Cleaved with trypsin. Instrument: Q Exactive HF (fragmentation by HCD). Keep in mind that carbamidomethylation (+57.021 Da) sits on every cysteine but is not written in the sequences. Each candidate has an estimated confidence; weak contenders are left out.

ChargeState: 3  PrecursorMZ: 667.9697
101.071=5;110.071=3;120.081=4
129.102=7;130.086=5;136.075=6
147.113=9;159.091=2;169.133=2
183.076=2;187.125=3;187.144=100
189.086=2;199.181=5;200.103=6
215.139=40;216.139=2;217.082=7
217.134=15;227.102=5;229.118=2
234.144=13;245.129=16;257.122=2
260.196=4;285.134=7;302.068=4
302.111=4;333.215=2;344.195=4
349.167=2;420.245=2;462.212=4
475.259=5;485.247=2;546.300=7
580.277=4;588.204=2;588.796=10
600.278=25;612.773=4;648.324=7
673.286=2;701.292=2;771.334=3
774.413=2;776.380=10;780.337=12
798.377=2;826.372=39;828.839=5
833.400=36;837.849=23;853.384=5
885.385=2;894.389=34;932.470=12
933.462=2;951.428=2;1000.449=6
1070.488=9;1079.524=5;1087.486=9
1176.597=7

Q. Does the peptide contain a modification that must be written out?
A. No, there is none to report.

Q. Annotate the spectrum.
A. 147.11 [y1 +K] | 234.14 [y2 +S] | 333.22 [y3 +V] | 420.25 [y4 +S] | 580.28 [y5 +C] | 853.38 [y7 +WS] | 1000.45 [y8 +F] | 1087.49 [y9 +S] | 612.77 [y10 2+ +H] | 780.34 [y13 2+ +GYD] | 837.85 [y14 2+ +D] | 894.39 [y15 2+ +I] | 215.14 [b2 +TL] | 129.10 [y1-H2O] | 130.09 [y1-NH3] | 771.33 [y13-H2O 2+] | 828.84 [y14-H2O 2+] | 885.39 [y15-H2O 2+] | 187.14 [a2] | 229.12 [int. ID] | 110.07 [imm H] | 120.08 [imm F] | 136.08 [imm Y] | 159.09 [imm W]

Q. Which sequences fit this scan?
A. {"TLIDGYDHSFWSCSVSK": "99%"}
Another precursor seems to contribute: HFSLDPEPFVGGAGESDIK [z=3] - 260.20 [y2] | 285.13 [b2] | 485.25 [b4] | 600.28 [b5] | 648.32 [y6] | 776.38 [y8] | 826.37 [b7] | 833.40 [y9] | 932.47 [y10] | 1070.49 [b9]